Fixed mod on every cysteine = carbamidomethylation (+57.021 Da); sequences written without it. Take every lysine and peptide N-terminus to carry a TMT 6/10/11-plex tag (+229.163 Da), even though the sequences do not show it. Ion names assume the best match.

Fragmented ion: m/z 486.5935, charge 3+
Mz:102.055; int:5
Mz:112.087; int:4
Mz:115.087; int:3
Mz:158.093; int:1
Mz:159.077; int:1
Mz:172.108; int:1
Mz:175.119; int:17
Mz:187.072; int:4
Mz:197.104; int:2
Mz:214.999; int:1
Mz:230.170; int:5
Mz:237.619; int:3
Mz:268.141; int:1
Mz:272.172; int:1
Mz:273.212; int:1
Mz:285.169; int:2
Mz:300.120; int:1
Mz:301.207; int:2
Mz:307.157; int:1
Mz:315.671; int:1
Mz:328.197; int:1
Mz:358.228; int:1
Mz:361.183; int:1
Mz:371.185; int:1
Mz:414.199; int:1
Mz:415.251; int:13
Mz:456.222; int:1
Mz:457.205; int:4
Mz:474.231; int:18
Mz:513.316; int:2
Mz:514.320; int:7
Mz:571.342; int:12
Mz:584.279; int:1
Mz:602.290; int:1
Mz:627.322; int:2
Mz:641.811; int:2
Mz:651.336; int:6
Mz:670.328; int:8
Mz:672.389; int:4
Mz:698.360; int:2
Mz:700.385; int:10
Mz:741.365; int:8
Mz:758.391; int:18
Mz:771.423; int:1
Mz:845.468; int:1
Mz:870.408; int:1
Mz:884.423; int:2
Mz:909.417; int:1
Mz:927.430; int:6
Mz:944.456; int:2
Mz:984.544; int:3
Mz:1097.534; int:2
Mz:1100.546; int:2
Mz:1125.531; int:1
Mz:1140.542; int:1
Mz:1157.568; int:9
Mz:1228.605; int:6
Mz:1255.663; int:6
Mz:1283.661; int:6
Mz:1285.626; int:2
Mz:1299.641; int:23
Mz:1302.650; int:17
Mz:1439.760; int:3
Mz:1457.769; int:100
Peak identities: y1 +R 175.119 | y3 +GE 361.183 | y4 +P(+15.99) 474.231 | y4 2+ 237.619 | y5 2+ +R 315.671 | y7 +AG 758.391 | y9 +GE 944.456 | y11 +GV 1100.546 | y12 +G 1157.568 | b1 +A 301.207 | b2 +G 358.228 | b3 +G 415.251 | b4 +V 514.320 | b5 +G 571.342 | b6 +E 700.385 | b7 +A 771.423 | b9 +GR 984.544 | b12 +P(+15.99)GE 1283.661 | y1-NH3 158.093 | y4-H2O 456.222 | y4-NH3 457.205 | y5-NH3 2+ 307.157 | y6-NH3 670.328 | y7-NH3 741.365 | y7-NH3 2+ 371.185 | y8-NH3 870.408 | y9-NH3 927.430 | y12-NH3 1140.542 | a1 273.212 | a6 672.389 | a12 1255.663 | precursor 1457.769 | int(GE-CO) 159.077 | int(GE) 187.072 | int(AGR) 285.169 | int(P(+15.99)GE) 300.120 | imm(E) 102.055 | imm(R-NH3) 112.087 | cleaved tag 230.170
Sequences that fit:
1) AGGVGEAGRP(+15.99)GER	90%
Elemental formula: C56[13C]4H101N20[15N]O21 | Intensity explained: 78% | Bond coverage: 11 of 12 | From protein: Collagen alpha-1(VII) chain (COL7A1, Q02388) | Species: Homo sapiens | Residues the ladder does not order: G11-E12

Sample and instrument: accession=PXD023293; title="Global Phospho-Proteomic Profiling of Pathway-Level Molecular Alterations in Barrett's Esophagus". Sample source (organism): Homo sapiens. Sample details: material: esophageal biopsy; multiplexed: Barrett's esophagus, paired adjacent normal and non-Barrett's control biopsies. Cleaved with trypsin. The instrument used was Q Exactive HF-X. Multiply charged fragments may be listed at their singly charged m/z, since the data were charge-deconvoluted.